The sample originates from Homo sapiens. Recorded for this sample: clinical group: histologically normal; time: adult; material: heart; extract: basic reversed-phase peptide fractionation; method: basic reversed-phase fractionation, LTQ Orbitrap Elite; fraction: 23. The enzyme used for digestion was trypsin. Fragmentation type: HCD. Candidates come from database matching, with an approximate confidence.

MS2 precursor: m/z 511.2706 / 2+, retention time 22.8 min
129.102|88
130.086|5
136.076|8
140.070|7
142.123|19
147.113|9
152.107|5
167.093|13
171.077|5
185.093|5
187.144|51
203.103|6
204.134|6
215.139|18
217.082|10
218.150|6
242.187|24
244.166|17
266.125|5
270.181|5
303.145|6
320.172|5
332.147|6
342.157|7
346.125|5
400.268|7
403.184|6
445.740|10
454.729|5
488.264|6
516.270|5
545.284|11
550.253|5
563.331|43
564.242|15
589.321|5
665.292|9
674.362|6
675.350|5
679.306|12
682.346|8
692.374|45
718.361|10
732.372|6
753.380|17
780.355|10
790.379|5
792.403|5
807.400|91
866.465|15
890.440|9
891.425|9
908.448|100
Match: ITDQ(+0.98)YRPK
ID confidence: very high
Other possibilities: none
Molecular formula: C45H72N12O15 | Bond coverage: 7 of 7 | Source protein: Titin (TTN, Q8WZ42) | Position in protein: 32970-32977 | Species: Homo sapiens | Neutral mass: 1020.527 Da
Assigned peaks: y1 +K 147.113; y2 +P 244.166; y3 +R 400.268; y4 +Y 563.331; y5 +Q(+0.98) 692.374; y6 +D 807.400; y7 +T 908.448; y7²⁺ 454.729; b2 +IT 215.139; y1-H2O 129.102; y1-NH3 130.086; y5-NH3 675.350; y6-NH3 790.379; y7-H2O 890.440; y7-NH3 891.425; a2 187.144; int TD 217.082; int YR 320.172; int TDQ(+0.98) 346.125; int DQ(+0.98)YR 564.242; immonium Y 136.076